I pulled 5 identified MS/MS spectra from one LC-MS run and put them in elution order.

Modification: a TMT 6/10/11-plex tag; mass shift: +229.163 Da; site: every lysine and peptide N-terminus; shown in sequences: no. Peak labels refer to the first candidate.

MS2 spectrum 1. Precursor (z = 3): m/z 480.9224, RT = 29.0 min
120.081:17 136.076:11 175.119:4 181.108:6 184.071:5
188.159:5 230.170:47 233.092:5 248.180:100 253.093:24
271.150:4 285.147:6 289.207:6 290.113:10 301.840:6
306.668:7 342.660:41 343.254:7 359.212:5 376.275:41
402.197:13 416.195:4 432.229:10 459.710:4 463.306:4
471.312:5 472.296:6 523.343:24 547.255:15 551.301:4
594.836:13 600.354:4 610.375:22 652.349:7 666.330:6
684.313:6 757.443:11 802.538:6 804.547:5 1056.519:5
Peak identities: 376.275 (y_1), 523.343 (y_2), 610.375 (y_3), 757.443 (y_4), 285.147 (b_3²⁺), 684.313 (b_4), 342.660 (b_4²⁺), 416.195 (b_5²⁺), 459.710 (b_6²⁺), 1056.519 (y_7-H2O), 120.081 (immonium F), 230.170 (tag ion)
First choice: HDSDFSFK
Estimated confidence: 0.90
Could also be: n/a
Formula: C60[13C]8H99N13[15N]2O19
Monoisotopic mass: 1439.7451 Da
Share of listed intensity explained: 43%
Protein: Hemocyanin type 1 (A0A7R6RYX0)

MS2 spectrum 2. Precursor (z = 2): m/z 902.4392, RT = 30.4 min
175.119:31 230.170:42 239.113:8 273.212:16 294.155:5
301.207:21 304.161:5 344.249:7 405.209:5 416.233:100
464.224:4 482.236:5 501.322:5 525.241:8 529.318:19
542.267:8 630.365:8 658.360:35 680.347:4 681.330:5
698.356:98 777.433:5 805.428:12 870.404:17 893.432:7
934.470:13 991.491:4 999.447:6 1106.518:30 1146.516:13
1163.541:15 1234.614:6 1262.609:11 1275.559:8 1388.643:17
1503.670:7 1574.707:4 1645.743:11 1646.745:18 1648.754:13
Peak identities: 175.119 (y_1), 304.161 (y_2), 405.209 (y_3), 542.267 (y_4), 698.356 (y_6), 870.404 (y_8), 999.447 (y_9), 1146.516 (y_10), 1275.559 (y_11), 1388.643 (y_12), 1503.670 (y_13), 301.207 (b_1), 416.233 (b_2), 529.318 (b_3), 658.360 (b_4), 805.428 (b_5), 934.470 (b_6), 991.491 (b_7), 1106.518 (b_8), 1163.541 (b_9), 1262.609 (b_10), 525.241 (y_4-NH3), 680.347 (y_6-H2O), 681.330 (y_6-NH3), 273.212 (a_1), 501.322 (a_3), 630.365 (a_4), 777.433 (a_5), 1234.614 (a_10), 893.432 (precursor-H2O²⁺), 239.113 (internal HT), 294.155 (internal GVH), 230.170 (tag ion)
First choice: ADIEFEGDGVHTER
Estimated confidence: 0.99
Could also be: n/a
Formula: C74[13C]4H119N20[15N]O28
Monoisotopic mass: 1802.8638 Da
Share of listed intensity explained: 90%
Protein: Hemocyanin type 1 (A0A7R6RYX0)

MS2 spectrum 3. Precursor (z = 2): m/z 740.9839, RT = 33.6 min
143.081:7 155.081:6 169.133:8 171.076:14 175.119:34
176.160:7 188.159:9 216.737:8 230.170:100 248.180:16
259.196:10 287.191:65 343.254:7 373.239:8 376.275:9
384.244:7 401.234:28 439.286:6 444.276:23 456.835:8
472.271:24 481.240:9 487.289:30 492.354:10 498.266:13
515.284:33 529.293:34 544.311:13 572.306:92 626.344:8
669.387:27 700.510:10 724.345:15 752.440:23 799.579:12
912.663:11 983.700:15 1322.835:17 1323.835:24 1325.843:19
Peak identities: 175.119 (y_1), 498.266 (y_4), 343.254 (b_1), 700.510 (b_2), 799.579 (b_3), 912.663 (b_4), 456.835 (b_4²⁺), 983.700 (b_5), 492.354 (b_5²⁺), 481.240 (y_4-NH3), 230.170 (tag ion)
First choice: IKVIAPPER
Estimated confidence: 0.99
Could also be: n/a
Formula: C63[13C]8H123N15[15N]2O16
Monoisotopic mass: 1479.9543 Da
Share of listed intensity explained: 28%
Protein: Actin (Q6U1K1)

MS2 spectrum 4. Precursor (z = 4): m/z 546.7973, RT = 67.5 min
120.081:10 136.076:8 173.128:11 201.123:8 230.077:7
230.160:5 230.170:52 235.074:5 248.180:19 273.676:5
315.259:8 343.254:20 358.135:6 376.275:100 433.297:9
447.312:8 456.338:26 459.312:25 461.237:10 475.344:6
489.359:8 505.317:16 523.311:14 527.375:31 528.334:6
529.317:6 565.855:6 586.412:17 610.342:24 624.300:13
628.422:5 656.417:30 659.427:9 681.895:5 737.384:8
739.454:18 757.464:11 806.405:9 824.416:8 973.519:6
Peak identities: 376.275 (y_1), 523.311 (y_2), 610.342 (y_3), 461.237 (y_14⁴⁺), 343.254 (b_1), 456.338 (b_2), 527.375 (b_3), 656.417 (b_4), 757.464 (b_5), 459.312 (y_2-CH4SO), 659.427 (y_4-CH4SO), 739.454 (b_5-H2O), 973.519 (b_7-H2O), 315.259 (a_1), 628.422 (a_4), 173.128 (internal SI-CO), 201.123 (internal SI), 230.077 (internal ND), 235.074 (internal M(ox)S), 358.135 (internal NDQ), 230.170 (tag ion)
First choice: ILAETM(ox)SINDQLSM(ox)K
Estimated confidence: 0.99
Could also be: n/a
Formula: C87[13C]8H164N20[15N]2O31S2
Monoisotopic mass: 2183.1583 Da
Share of listed intensity explained: 71%
Protein: Paramyosin (A0A286QYA2)

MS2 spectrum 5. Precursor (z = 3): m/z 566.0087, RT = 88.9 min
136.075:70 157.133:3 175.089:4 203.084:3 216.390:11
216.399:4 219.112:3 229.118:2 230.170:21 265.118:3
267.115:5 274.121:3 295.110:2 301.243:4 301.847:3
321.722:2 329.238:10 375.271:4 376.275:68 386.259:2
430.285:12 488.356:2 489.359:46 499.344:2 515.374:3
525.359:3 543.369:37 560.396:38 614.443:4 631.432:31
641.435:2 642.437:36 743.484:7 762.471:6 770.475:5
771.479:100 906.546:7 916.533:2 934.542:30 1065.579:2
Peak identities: 376.275 (y_1), 489.359 (y_2), 560.396 (y_3), 631.432 (y_4), 762.471 (y_5), 329.238 (b_1), 430.285 (b_2), 543.369 (b_3), 642.437 (b_4), 771.479 (b_5), 934.542 (b_6), 1065.579 (b_7), 525.359 (b_3-H2O), 916.533 (b_6-H2O), 301.243 (a_1), 515.374 (a_3), 614.443 (a_4), 743.484 (a_5), 906.546 (a_6), 175.089 (internal MA-CO), 203.084 (internal MA), 229.118 (internal VE), 267.115 (internal YM-CO), 274.121 (internal MAA), 295.110 (internal YM), 136.075 (immonium Y), 230.170 (tag ion)
First choice: VTLVEYMAAIK
Estimated confidence: 0.99
Could also be: n/a
Formula: C73[13C]8H136N14[15N]2O20S
Monoisotopic mass: 1695.0047 Da
Share of listed intensity explained: 93%
Protein: Calmodulin-like protein 3 (A0A565DC68)

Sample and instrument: This one is from Haliotis discus hannai. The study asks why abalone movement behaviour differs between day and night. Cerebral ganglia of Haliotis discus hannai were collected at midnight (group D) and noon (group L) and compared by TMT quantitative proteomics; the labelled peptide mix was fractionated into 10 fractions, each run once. Sample conditions: run type: fraction series; material: cerebral ganglion; time of day: 00:00 (group D) and 12:00 (group L) mixed in TMT set. Cleavage enzyme: trypsin. Fragment spectra were generated by HCD and measured on LTQ FT.